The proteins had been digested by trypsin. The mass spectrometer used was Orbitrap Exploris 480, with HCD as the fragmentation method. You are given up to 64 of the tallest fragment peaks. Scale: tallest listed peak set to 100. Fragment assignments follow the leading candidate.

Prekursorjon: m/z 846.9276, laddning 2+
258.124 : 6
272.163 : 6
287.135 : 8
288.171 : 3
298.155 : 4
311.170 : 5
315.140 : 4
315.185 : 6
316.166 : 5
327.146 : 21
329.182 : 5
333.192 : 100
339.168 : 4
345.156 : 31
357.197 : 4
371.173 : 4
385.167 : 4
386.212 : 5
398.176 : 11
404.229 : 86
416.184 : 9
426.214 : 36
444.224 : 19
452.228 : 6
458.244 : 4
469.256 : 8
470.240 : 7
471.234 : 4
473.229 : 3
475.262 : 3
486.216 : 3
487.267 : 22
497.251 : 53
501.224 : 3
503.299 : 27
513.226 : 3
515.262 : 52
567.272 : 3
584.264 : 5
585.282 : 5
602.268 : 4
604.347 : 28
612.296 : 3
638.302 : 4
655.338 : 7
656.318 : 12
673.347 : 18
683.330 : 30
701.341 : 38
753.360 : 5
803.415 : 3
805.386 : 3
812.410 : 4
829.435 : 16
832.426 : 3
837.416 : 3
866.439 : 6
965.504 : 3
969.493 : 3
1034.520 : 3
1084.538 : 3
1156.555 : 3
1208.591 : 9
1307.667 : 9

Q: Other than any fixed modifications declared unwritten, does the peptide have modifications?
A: No, none to report.

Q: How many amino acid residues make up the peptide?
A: Its length is 16 residues.

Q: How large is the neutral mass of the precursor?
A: Applying (m/z − 1.00728) × 2 yields 1691.841 Da.

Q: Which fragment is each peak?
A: y3 at 333.192, y4 at 404.229, y5 at 475.262, y7 at 753.360, y8 at 866.439, y9 at 965.504, y11 at 1208.591, y12 at 1307.667, b3 at 287.135, y3-NH3 at 316.166, y4-H2O at 386.212, y5-NH3 at 458.244

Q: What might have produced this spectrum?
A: TNAVVDQVLYDAATGR
P(correct): 99%

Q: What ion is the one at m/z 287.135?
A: That's b3 at m/z 287.135, in other words the first 3 residues (TNA), charge 1+.

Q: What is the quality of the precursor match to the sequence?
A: That is an error of -4.3 ppm, since the calculated m/z is 846.9312.

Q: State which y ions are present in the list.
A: y3, y4, y5, y7, y8, y9, y11 and y12.